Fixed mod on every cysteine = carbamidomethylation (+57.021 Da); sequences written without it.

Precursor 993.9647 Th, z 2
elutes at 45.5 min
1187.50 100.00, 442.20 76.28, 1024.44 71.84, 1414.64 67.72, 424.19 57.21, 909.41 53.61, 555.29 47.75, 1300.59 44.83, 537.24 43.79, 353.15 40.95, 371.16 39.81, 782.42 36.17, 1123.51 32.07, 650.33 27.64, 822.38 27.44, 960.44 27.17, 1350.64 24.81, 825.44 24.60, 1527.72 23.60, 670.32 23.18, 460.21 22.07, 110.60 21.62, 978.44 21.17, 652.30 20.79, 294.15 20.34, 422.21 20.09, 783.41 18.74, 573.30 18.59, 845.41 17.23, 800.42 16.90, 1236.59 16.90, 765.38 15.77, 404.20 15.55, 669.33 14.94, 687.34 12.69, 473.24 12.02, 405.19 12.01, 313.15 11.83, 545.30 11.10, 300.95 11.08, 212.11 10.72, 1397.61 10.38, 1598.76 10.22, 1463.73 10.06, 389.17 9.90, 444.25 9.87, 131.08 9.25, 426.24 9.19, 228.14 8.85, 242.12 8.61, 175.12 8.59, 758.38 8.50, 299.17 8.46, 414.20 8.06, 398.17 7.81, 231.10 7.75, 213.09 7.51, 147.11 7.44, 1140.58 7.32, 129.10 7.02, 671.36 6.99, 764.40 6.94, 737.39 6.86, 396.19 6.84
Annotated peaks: 147.11: y1; 294.15: y2; 422.21: y3; 537.24: y4; 650.33: y5; 822.38: y7; 909.41: y8; 1024.44: y9; 1187.50: y10; 1300.59: y11; 1414.64: y12; 1527.72: y13; 1598.76: y14; 231.10: b2; 389.17: b4; 460.21: b5; 573.30: b6; 687.34: b7; 800.42: b8; 129.10: y1-18; 404.20: y3-18; 405.19: y3-17; 473.24: y4-64; 758.38: y7-64; 845.41: y8-64; 960.44: y9-64; 1123.51: y10-64; 1236.59: y11-64; 1350.64: y12-64; 1397.61: y12-17; 1463.73: y13-64; 213.09: b2-18; 371.16: b4-18; 442.20: b5-18; 555.29: b6-18; 669.33: b7-18; 670.32: b7-17; 782.42: b8-18; 545.30: a6; 228.14: int(LN); 299.17: int(ALN)
Best candidate: ETGTALNLYDSGDIDQM(+15.99)K
Match probability: 0.99
Error: +13.1 ppm
Backbone bonds with an ion: 14 of 17
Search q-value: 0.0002
Species: Carnobacterium maltaromaticum
Neutral mass: 1985.915 Da
Stretches of unproven order: E1-T2, G3-T4, G12-D13

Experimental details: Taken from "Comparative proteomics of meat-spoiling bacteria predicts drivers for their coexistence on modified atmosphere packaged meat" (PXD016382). Recorded for this sample: material: bacterial cells; medium: meat simulation medium; time: exponential growth phase. Enzyme: trypsin. Spectra from Q Exactive HF-X, fragmentation method HCD.